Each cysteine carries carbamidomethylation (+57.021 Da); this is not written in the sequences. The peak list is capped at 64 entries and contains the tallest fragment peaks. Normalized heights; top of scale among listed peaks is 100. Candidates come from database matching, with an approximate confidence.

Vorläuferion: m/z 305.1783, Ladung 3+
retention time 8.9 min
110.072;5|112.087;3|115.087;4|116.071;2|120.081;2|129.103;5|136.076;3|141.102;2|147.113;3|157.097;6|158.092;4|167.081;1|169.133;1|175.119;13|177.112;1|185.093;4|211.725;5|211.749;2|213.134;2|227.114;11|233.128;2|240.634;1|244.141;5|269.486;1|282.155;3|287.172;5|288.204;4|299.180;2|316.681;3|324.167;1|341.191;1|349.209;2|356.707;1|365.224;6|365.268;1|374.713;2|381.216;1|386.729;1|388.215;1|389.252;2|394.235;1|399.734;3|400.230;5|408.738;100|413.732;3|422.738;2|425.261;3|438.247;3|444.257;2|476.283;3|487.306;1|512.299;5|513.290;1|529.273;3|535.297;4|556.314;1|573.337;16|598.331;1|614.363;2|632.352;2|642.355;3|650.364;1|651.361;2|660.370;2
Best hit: PSRPSTLR
ID confidence: 99%
PTMs: none; Chemical formula: C38H68N14O12; Calculated mass: 912.5141 Da; Backbone bonds with an ion: 7 of 7; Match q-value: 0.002; From protein: Protein PRRC2C (PRRC2C, Q9Y520); Residues: 1359-1366
Assigned peaks:
112.087: imm. R-NH3
157.097: a2
158.092: y1-NH3
167.081: b2-H2O
175.119: y1
185.093: b2
244.141: SR internal
287.172: y5 2+
288.204: y2
324.167: b3-NH3
341.191: b3
356.707: y6-NH3 2+
365.224: y6 2+
389.252: y3
399.734: y7-H2O 2+
400.230: y7-NH3 2+
408.738: y7 2+
438.247: b4
476.283: y4
556.314: y5-NH3
573.337: y5

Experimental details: Biological source: Homo sapiens. The protease used was trypsin. Acquisition details: instrument LTQ Orbitrap Elite, fragmentation HCD.